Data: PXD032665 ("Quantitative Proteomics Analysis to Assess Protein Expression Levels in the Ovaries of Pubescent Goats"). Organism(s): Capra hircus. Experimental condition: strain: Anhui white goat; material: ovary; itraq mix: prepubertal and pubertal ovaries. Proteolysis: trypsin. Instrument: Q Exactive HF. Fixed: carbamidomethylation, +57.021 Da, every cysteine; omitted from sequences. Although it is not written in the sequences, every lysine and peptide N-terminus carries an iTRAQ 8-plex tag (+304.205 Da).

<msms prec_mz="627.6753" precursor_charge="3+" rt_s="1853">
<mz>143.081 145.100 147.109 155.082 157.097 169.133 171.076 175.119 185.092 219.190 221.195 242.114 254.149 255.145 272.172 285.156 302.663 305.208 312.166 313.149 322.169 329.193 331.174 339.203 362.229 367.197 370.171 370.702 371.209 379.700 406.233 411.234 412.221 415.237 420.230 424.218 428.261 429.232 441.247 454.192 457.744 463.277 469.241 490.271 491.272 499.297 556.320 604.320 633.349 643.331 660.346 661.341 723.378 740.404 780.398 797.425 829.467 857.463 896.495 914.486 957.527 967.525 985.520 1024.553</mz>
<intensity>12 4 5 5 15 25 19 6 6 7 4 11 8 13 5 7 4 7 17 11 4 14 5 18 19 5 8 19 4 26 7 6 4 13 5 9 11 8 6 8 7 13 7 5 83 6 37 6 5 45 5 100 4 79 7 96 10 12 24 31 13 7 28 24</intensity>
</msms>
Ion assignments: 175.119 is y1 | 272.172 is y2 | 329.193 is y3 | 428.261 is y4 | 499.297 is y5 | 556.320 is y6 | 740.404 is y8 | 370.702 is y8++ | 797.425 is y9 | 896.495 is y10 | 967.525 is y11 | 1024.553 is y12 | 362.229 is b1 | 491.272 is b2 | 604.320 is b3 | 661.341 is b4 | 857.463 is b6 | 914.486 is b7 | 985.520 is b8 | 255.145 is y2-NH3 | 312.166 is y3-NH3 | 411.234 is y4-NH3 | 723.378 is y8-NH3 | 780.398 is y9-NH3 | 643.331 is b4-H2O | 463.277 is a2 | 633.349 is a4 | 829.467 is a6 | 957.527 is a8 | 143.081 is int P[+15.9949]G-CO | 155.082 is int GP | 157.097 is int VG | 171.076 is int P[+15.9949]G | 185.092 is int P[+15.9949]A | 242.114 is int GP[+15.9949]A | 254.149 is int GPV | 285.156 is int GAVG | 313.149 is int P[+15.9949]AGA | 367.197 is int P[+15.9949]GPV | 412.221 is int P[+15.9949]AGAV | 424.218 is int P[+15.9949]GPVG | 469.241 is int P[+15.9949]AGAVG
Putative peptide: GEP[+15.9949]GPVGAVGP[+15.9949]AGAVGPR 75%